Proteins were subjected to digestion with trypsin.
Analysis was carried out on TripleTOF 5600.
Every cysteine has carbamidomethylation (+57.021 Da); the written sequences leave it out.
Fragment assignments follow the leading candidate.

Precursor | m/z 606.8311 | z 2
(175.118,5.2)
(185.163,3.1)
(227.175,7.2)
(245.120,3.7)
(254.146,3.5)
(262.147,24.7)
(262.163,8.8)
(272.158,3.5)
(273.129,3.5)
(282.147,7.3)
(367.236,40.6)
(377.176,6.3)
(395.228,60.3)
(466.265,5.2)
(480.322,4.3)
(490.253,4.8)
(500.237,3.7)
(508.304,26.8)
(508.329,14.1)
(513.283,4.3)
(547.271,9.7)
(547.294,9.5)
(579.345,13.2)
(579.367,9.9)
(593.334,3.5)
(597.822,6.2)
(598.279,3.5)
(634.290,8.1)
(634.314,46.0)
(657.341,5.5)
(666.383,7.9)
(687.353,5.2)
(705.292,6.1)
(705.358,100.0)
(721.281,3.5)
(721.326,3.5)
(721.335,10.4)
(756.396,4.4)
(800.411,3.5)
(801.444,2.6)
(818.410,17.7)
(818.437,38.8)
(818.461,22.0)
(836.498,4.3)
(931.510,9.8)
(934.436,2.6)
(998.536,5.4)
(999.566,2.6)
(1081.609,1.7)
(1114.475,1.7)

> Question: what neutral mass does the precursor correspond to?
From (m/z − 1.00728) × 2 we get 1211.648 Da.

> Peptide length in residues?
12 residues in total.

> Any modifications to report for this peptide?
Yes. Mods: cyclisation to pyroglutamate on the N-terminus.

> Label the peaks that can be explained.
y1 +R = 175.118, y2 +S = 262.147, y3 +D = 377.176, y4 +L = 490.253, y5 +G = 547.294, y6 +S = 634.314, y7 +A = 705.358, y8 +L = 818.437, y9 +I = 931.510, y9 2+ = 466.265, b3 +(-17.03)-QVA = 282.147, b4 +I = 395.228, b5 +L = 508.304, b6 +A = 579.345, b7 +S = 666.383, b9 +GL = 836.498, y2-NH3 = 245.120, y7-H2O = 687.353, y8-H2O = 800.411, b9-H2O = 818.461, a3 = 254.146, a4 = 367.236, precursor-H2O 2+ = 597.822, IL internal = 227.175, LAS internal = 272.158

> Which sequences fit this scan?
1) (-17.03)-QVAILASGLDSR (0.99)

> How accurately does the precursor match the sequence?
Compared with the calculated m/z (606.8328), the error amounts to -2.8 ppm.

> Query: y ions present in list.
y1, y2, y3, y4, y5, y6, y7, y8 and y9.

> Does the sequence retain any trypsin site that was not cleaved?
None.